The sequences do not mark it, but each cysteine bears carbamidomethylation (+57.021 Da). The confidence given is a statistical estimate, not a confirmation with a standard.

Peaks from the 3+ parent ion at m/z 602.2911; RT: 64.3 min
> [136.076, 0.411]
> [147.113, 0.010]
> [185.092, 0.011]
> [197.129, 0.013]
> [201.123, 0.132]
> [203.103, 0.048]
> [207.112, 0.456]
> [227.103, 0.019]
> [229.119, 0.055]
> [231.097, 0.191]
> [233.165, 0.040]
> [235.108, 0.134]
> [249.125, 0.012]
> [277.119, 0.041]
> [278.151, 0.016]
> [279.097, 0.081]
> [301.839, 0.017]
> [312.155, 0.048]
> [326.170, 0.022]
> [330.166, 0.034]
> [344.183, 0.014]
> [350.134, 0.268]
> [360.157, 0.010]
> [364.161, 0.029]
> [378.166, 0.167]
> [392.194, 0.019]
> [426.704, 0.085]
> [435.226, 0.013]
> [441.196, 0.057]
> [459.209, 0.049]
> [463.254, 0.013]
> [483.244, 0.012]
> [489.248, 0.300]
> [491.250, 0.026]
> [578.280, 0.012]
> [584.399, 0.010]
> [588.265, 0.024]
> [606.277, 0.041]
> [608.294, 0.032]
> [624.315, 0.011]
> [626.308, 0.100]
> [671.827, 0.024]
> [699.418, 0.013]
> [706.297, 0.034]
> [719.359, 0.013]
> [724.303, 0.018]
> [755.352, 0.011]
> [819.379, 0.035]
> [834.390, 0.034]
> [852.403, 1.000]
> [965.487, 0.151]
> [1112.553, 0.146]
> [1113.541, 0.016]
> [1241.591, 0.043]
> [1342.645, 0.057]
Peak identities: 147.113 (y1 +K); 278.151 (y2 +M); 392.194 (y4 +GG); 489.248 (y5 +P); 626.308 (y6 +H); 755.352 (y7 +E); 852.403 (y8 +P); 426.704 (y8++); 965.487 (y9 +L); 483.244 (y9++); 1112.553 (y10 +F); 1241.591 (y11 +E); 1342.645 (y12 +T); 671.827 (y12++); 235.108 (b2 +AY); 350.134 (b3 +D); 834.390 (y8-H2O); 719.359 (y13-H2O++); 207.112 (a2); 201.123 (int DI-CO); 203.103 (int TE-CO); 227.103 (int PE); 229.119 (int DI); 231.097 (int TE); 249.125 (int EF-CO); 277.119 (int EF); 279.097 (int YD); 312.155 (int DIT-H2O); 326.170 (int ITE-H2O); 330.166 (int DIT); 344.183 (int ITE); 360.157 (int TEF-H2O); 364.161 (int PEH); 378.166 (int TEF); 459.209 (int DITE); 491.250 (int ITEF); 136.076 (immonium Y)
Plausible peptides:
1. AYDITEFLPEHPGGMK (near certain, 99%)
Monoisotopic mass: 1803.8502 Da; Mass error: +0.7 ppm; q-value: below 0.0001; Protein: L-lactate dehydrogenase (cytochrome) (SMACR_00944, A0A8S8ZPE8); Organism: Sordaria macrospora; Order not shown by the fragments: A1-Y2

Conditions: The biological material was derived from Sordaria macrospora. Sample details: strain: R19027 (wild type); genotype: wild type; genome: PRJNA391581; material: mycelium; time: 7 days; medium: BMM liquid medium; method: trypsin digestion, pH 8. Proteolysis: trypsin.